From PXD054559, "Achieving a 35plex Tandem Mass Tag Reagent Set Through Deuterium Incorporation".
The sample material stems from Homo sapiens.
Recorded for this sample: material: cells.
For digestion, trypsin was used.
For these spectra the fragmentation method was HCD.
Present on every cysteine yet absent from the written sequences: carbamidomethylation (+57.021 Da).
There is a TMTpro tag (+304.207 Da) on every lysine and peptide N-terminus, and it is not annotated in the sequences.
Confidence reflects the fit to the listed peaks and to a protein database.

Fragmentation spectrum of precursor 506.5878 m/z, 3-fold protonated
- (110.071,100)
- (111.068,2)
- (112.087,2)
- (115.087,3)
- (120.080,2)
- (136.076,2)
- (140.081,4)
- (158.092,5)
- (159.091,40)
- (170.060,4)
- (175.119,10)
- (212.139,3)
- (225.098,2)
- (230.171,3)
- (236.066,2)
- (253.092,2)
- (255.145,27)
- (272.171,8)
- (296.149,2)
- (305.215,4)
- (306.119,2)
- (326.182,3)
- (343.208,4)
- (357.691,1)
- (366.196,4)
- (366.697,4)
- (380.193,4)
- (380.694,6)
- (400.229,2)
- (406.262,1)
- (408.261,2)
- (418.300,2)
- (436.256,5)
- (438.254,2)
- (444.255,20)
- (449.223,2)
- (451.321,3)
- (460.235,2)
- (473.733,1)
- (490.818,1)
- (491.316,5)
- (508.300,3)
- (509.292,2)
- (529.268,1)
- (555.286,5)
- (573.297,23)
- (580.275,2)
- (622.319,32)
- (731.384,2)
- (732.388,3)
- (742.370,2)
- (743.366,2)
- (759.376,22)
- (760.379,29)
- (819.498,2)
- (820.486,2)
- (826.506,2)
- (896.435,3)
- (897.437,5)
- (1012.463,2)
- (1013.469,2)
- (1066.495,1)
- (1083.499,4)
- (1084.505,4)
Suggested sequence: MADHWETAPR (99%)
Elemental formula: C60[13C]7H101N17[15N]2O19S
Monoisotopic mass: 1516.7417 Da
Matched intensity: 71%
Bond coverage: 8 of 9
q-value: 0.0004
Protein: YLP motif-containing protein 1 (YLPM1, P49750)
Residues: 1983-1992
Observed mass: 1516.742 Da
Order not shown by the fragments: A2-D3
Interpreted peaks:
  175.119 y1
  272.171 y2
  343.208 y3
  444.255 y4
  573.297 y5
  896.435 y7
  436.256 b1
  622.319 b3
  759.376 b4
  380.193 b4 2+
  158.092 y1-NH3
  255.145 y2-NH3
  326.182 y3-NH3
  555.286 y5-H2O
  408.261 a1
  731.384 a4
  225.098 internal DH-CO
  253.092 internal DH
  110.071 imm(H)
  112.087 imm(R-NH3)
  159.091 imm(W)
  305.215 cleaved tag